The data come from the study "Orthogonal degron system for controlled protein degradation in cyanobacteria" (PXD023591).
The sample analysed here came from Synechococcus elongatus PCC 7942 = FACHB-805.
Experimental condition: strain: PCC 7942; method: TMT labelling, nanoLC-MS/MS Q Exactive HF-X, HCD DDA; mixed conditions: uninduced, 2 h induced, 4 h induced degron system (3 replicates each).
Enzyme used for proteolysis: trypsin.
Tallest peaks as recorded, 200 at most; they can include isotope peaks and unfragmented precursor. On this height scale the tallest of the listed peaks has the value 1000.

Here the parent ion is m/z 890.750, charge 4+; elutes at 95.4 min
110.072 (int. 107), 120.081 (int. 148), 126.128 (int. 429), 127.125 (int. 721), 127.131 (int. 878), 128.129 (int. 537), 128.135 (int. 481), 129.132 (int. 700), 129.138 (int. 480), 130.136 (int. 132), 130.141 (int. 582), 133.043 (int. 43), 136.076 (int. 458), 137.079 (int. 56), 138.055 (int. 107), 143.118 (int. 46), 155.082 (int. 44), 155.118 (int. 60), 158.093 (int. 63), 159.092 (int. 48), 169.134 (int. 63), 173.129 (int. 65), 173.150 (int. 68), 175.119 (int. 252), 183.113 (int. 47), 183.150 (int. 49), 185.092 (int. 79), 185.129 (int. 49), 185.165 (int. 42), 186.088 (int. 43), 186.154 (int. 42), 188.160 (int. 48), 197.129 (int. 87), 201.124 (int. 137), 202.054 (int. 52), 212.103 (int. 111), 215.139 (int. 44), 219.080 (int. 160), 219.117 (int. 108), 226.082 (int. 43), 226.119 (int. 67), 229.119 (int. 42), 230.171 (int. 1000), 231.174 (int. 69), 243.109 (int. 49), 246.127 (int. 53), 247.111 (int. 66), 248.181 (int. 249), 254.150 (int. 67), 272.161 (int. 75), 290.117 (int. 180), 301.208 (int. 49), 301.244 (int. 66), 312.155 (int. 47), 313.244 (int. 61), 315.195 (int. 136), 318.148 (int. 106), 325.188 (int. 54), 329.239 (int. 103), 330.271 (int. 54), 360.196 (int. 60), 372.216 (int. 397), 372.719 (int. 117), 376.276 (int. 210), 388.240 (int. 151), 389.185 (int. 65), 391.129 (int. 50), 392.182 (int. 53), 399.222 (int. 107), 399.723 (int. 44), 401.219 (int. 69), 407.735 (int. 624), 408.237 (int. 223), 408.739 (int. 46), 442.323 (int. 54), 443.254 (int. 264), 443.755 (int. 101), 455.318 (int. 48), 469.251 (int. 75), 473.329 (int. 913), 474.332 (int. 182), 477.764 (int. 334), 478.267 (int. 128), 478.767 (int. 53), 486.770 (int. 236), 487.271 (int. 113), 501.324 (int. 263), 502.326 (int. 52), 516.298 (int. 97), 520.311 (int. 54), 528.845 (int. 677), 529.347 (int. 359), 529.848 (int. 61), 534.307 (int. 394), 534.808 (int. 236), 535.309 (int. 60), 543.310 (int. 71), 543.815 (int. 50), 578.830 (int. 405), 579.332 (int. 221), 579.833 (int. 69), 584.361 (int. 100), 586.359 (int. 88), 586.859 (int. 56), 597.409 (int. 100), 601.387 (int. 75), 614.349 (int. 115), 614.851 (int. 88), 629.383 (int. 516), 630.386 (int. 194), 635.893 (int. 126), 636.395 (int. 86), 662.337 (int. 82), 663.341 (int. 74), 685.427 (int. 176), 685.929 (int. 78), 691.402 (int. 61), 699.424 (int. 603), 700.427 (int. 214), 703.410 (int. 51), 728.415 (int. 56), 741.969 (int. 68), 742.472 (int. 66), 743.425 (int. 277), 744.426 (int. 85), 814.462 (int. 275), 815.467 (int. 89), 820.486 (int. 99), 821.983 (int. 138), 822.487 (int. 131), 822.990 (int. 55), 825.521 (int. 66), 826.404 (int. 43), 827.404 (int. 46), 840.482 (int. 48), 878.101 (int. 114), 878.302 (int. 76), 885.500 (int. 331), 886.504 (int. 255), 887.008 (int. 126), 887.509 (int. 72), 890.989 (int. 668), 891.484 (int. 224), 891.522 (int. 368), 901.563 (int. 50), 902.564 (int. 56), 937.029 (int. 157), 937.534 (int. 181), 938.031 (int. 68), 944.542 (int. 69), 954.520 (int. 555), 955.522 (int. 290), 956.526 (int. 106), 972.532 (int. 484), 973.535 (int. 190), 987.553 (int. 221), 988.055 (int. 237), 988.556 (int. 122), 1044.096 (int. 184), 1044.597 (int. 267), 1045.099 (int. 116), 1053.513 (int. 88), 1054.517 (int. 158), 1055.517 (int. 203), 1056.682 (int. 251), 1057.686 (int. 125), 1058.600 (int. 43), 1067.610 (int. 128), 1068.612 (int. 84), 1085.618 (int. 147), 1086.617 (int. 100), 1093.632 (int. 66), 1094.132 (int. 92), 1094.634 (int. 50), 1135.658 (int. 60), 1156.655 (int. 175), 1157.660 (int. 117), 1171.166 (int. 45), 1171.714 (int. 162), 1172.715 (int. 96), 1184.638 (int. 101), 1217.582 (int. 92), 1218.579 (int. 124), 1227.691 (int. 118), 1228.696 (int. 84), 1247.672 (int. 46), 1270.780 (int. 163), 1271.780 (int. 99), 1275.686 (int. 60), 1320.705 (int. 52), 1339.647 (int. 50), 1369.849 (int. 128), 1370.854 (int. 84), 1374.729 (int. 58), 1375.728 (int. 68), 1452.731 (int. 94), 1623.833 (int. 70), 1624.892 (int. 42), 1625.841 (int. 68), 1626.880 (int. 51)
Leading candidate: [TMT6plex]-SALQNAASIAAM[Oxidation]VLTTEC[Carbamidomethyl]IVVDK[TMT6plex]PEPK[TMT6plex]
ID confidence: firm
Molecular formula: C147[13C]12H270N35[15N]3O48S2
Theoretical neutral mass: 3558.9610 Da
Share of listed intensity explained: 63%
Cleavages seen: 23 of 26
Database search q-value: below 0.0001
Precursor neutral mass: 3558.971 Da
Residues whose order the peaks leave open: S1-A2, T16-E17, P24-E25
Fragment assignments:
whole tag 230.171
y(2) 473.329
reporter 127.131
reporter 127.125
reporter 129.132
y(5)^2 528.845
y(4) 699.424
reporter 130.141
b(8)-H2O 954.520
reporter 128.129
b(4) 629.383
b(8) 972.532
reporter 128.135
reporter 129.138
reporter 126.128
y(5)^2 isotope 529.347
b(7) 885.500
b(8)-H2O isotope 955.522
b(5) 743.425
b(6) 814.462
y(14)^2 isotope 1044.597
b(3) 501.324
b(7) isotope 886.504
y(5) 1056.682
y(13)^2 isotope 988.055
y(13)^2 987.553
y(4) isotope 700.427
y(1) 376.276
b(4) isotope 630.386
b(8) isotope 973.535
y(14)^2 1044.096
y(2) isotope 474.332
y(12)^2 isotope 937.534
internal-AAM[Oxidation] 290.117
y(8)^2 685.427
b(10) 1156.655
y(7) 1270.780
y(6) 1171.714
internal-AM[Oxidation] 219.080
y(12)^2 937.029
b(2) 388.240
b(9) 1085.618
y(10)^2 821.983
internal-SI 201.124
reporter 130.136
y(10)^2 isotope 822.487
b(9)-H2O 1067.610
y(8) 1369.849
y(7)^2 635.893
y(5) isotope 1057.686
y(13)^2 2nd isotope 988.556
b(11) 1227.691
b(10) isotope 1157.660
y(14)^2 2nd isotope 1045.099
internal-M[Oxidation]V-CO 219.117
b(8)-H2O 2nd isotope 956.526
internal-AM[Oxidation]V 318.148
y(3)-H2O 584.361
b(9) isotope 1086.617
y(7) isotope 1271.780
y(6) isotope 1172.715
y(15)^2 isotope 1094.132
b(6) isotope 815.467
y(6)^2 586.359
internal-LT-H2O 197.129
y(7)^2 isotope 636.395
b(5) isotope 744.426
b(9)-H2O isotope 1068.612
y(8) isotope 1370.854
b(11) isotope 1228.696
y(8)^2 isotope 685.929
internal-ASI 272.161
a(4) 601.387
b(7) 2nd isotope 887.509
a(8) 944.542
whole tag isotope 231.174
y(12)^2 2nd isotope 938.031
y(9)^2 741.969
b(12) isotope 1375.728
internal-ASI-H2O 254.150
y(15)^2 1093.632
internal-M[Oxidation]V 247.111
y(9)^2 isotope 742.472
internal-AAM[Oxidation]V 389.185
internal-SI-CO 173.129
internal-NA-CO 158.093
y(5)^2 2nd isotope 529.848
internal-M[Oxidation]VL 360.196
b(12) 1374.729
y(6)^2 isotope 586.859
y(10)^2 2nd isotope 822.990
b(3) isotope 502.326
internal-TEC[Carbamidomethyl] 391.129
y(15)^2 2nd isotope 1094.634
internal-QN 243.109
internal-AL 185.129
y(2)-H2O 455.318
internal-SI-H2O 183.113
internal-LT 215.139
internal-NA 186.088
imm C(cam) 133.043